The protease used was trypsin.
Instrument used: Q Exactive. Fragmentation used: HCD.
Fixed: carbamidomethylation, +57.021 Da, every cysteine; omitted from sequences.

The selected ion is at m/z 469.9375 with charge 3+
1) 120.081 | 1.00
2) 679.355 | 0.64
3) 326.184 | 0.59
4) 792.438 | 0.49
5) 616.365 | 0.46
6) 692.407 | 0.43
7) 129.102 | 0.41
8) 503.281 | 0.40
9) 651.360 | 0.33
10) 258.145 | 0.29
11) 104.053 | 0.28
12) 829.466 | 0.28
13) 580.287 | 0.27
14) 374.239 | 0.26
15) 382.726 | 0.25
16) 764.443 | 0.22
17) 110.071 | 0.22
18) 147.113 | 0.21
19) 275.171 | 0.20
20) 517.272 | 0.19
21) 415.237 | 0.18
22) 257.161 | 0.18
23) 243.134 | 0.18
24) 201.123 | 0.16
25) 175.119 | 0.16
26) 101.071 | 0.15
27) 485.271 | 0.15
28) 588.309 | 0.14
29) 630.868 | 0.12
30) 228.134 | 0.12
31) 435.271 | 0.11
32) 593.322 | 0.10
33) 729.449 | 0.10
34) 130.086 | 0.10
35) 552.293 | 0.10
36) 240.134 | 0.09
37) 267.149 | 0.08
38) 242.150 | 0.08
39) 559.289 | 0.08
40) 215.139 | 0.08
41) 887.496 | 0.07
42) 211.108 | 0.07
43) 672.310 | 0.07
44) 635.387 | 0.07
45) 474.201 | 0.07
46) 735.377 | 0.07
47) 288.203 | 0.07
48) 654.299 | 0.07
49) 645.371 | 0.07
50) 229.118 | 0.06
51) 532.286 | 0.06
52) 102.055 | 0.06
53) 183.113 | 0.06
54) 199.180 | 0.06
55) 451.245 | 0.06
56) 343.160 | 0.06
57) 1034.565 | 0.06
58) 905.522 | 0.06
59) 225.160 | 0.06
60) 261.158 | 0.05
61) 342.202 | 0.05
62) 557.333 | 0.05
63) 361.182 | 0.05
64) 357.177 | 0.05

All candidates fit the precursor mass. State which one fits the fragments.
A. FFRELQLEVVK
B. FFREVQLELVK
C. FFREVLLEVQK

The answer is FFREVLLEVQK, option C. Matched ions (b and y): 6 for A, 7 for B and 14 for C.

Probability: 0.99
Ion assignments:
101.071	immonium Q
102.055	immonium E
120.081	immonium F
129.102	y1-H2O
130.086	y1-NH3
147.113	y1
201.123	internal EV-CO
211.108	internal EV-H2O
215.139	internal LE-CO
228.134	internal VQ
229.118	internal EV
243.134	internal LE
257.161	y2-H2O
258.145	y2-NH3
267.149	a2
275.171	y2
342.202	internal EVL
357.177	internal EVQ
374.239	y3
451.245	b3
485.271	y4-H2O
503.281	y4
532.286	internal FREV
552.293	a4
557.333	y9++
580.287	b4
616.365	y5
630.868	y10++
651.360	a5
679.355	b5
729.449	y6
764.443	a6
792.438	b6
905.522	b7
1034.565	b8